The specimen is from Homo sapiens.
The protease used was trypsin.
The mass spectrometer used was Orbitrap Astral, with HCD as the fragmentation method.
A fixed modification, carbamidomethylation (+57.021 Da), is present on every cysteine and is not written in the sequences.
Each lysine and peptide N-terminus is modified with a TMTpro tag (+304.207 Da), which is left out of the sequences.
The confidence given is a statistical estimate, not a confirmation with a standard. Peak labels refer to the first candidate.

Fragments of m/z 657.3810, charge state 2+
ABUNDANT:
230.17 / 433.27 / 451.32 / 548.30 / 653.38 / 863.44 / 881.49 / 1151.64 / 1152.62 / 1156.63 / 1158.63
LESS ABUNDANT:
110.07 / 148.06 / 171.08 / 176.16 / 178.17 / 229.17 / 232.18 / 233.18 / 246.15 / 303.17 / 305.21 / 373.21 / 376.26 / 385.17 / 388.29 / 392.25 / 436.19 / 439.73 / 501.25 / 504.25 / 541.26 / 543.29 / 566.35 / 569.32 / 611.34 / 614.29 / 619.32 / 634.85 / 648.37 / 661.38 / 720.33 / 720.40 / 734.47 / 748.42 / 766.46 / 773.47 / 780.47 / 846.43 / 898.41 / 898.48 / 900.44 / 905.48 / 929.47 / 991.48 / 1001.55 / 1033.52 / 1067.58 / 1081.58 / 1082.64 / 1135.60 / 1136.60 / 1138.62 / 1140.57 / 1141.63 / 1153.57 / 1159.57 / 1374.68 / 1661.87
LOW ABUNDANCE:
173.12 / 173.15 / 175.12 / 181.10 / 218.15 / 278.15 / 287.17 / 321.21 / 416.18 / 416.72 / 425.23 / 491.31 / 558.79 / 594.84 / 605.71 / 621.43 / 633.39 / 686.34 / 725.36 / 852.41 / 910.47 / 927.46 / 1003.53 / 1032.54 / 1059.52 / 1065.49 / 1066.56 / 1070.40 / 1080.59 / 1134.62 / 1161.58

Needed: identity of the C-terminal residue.
Lysine (K).

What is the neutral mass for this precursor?
That works out to 1312.747 Da: (m/z − 1.00728) × 2.

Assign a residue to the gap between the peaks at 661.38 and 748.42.
The distance between the peaks is 87.04, which fits the residue mass of serine (S), 87.03.

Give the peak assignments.
305.21 -> tag ion | 376.26 -> b1 | 451.32 -> y1 | 548.30 -> b3 | 566.35 -> y2 | 633.39 -> a4 | 648.37 -> precursor-18^2+ | 653.38 -> y3 | 661.38 -> b4 | 748.42 -> b5 | 766.46 -> y4 | 863.44 -> b6

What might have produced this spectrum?
ADGLSDK
P(correct): 85%
Could also be: AGDLSDK [5%]
The peaks leave doubt about the order of one residue pair.

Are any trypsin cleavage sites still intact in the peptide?
There are none.

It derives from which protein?
Partitioning defective 3 homolog B (PARD3B, Q8TEW8), residues 797 to 803.